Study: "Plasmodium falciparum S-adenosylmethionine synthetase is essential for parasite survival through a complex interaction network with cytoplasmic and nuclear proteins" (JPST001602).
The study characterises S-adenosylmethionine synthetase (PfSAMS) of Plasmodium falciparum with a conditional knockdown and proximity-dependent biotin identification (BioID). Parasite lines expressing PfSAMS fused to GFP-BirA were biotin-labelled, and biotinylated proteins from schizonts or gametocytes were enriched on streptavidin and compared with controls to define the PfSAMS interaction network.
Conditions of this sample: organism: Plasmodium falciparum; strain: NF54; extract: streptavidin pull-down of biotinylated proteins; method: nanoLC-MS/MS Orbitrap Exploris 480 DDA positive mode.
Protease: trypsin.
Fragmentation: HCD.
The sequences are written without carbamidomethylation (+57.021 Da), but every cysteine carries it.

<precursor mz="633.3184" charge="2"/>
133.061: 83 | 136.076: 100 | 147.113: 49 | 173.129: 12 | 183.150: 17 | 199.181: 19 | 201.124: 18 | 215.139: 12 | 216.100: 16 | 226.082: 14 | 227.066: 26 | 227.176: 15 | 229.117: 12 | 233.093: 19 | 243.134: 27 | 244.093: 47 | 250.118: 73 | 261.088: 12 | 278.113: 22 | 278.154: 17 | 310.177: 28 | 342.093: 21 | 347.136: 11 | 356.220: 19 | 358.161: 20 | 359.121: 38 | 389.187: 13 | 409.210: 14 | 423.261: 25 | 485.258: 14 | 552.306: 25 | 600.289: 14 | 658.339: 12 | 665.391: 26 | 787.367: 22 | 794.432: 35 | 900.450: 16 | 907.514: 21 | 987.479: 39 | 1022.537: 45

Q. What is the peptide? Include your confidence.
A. DQDLEIELYK
Confidence in the match: 99%

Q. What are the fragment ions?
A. 136.076 is imm Y; 147.113 is y(1); 244.093 is b(2); 1022.537 is y(8); 359.121 is b(3); 794.432 is y(6); 310.177 is y(2); 243.134 is int LE; 665.391 is y(5); 227.066 is b(2)-NH3; 552.306 is y(4); 423.261 is y(3); 907.514 is y(7); 342.093 is b(3)-NH3; 358.161 is int DLE; 356.220 is int LEI; 201.124 is int DL-CO; 216.100 is a(2); 226.082 is b(2)-H2O; 229.117 is int DL; 215.139 is int LE-CO
Likely co-fragmented peptide: NYSLTNYFDK, charge 2, m/z 632.80; its peaks: 278.113 is b(2); 409.210 is y(3); 787.367 is y(6); 900.450 is y(7); 987.479 is y(8)